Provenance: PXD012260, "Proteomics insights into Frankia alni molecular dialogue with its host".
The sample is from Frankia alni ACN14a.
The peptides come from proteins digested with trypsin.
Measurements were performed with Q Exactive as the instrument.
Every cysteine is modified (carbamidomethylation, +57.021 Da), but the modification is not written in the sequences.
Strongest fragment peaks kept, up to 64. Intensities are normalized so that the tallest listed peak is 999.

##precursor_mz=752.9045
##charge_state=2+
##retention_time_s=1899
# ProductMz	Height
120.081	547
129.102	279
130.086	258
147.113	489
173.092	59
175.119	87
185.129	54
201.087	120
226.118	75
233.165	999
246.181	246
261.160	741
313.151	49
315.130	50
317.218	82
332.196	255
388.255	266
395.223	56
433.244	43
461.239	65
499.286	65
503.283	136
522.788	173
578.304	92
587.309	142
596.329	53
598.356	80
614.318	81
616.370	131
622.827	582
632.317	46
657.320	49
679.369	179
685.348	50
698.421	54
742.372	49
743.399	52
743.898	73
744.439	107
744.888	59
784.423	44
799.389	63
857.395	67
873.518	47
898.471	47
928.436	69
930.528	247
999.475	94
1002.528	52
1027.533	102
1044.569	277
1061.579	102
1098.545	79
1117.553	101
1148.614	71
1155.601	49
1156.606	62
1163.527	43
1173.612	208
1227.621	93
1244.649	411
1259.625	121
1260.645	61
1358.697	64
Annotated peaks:
147.113 y1
246.181 y2
317.218 y3
388.255 y4
503.283 y5
616.370 y6
930.528 y9
1044.569 y10
522.788 y10^2
1173.612 y11
587.309 y11^2
1244.649 y12
622.827 y12^2
679.369 y13^2
261.160 b2
332.196 b3
461.239 b4
1002.528 b9
1117.553 b10
1259.625 b12
1358.697 b13
129.102 y1-H2O
130.086 y1-NH3
598.356 y6-H2O
1027.533 y10-NH3
1155.601 y11-H2O
578.304 y11-H2O^2
1227.621 y12-NH3
614.318 y12-NH3^2
233.165 a2
433.244 a4
743.898 precursor-H2O^2
173.092 internal AE-CO
185.129 internal LA
201.087 internal AE
315.130 internal AEN
120.081 immonium F
1156.606 y11-H2O iso1
Putative IDs: {"FLAENGEKIDAAVK": "very high"}
Molecular formula: C67H109N17O22 | Theoretical neutral mass: 1503.7933 Da | Mass error: +0.8 ppm | Share of listed intensity explained: 83% | Backbone bonds with an ion: 11 of 13 | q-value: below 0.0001 | Protein: Chaperone protein DnaK (dnaK, Q0RBC4) | Protein positions: 522-535 | Species: Frankia alni